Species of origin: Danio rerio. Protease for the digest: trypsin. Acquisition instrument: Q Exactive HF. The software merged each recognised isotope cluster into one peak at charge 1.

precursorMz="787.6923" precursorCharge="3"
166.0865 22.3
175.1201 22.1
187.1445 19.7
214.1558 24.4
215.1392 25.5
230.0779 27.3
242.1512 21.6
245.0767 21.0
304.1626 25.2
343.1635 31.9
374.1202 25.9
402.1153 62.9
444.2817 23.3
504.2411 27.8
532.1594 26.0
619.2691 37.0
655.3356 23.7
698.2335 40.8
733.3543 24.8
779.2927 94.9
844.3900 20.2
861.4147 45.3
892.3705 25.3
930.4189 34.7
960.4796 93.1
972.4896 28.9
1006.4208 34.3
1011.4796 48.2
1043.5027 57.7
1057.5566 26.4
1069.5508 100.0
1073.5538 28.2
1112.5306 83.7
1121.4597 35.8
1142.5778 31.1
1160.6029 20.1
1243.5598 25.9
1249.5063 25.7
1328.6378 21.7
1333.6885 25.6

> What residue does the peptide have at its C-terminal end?
It is arginine (R).

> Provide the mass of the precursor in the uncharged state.
2360.055 Da, the result of (m/z minus 1.00728) times 3.

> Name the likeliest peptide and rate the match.
#1 NDLQLAVQTEQDNLC[+57.0215]DAEER (confidence 99%)

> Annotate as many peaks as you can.
175.1201 -> y1, 230.0779 -> b2, 304.1626 -> y2, 343.1635 -> b3, 504.2411 -> y4, 619.2691 -> y5, 655.3356 -> b6, 779.2927 -> y6, 892.3705 -> y7, 1006.4208 -> y8, 1121.4597 -> y9, 1249.5063 -> y10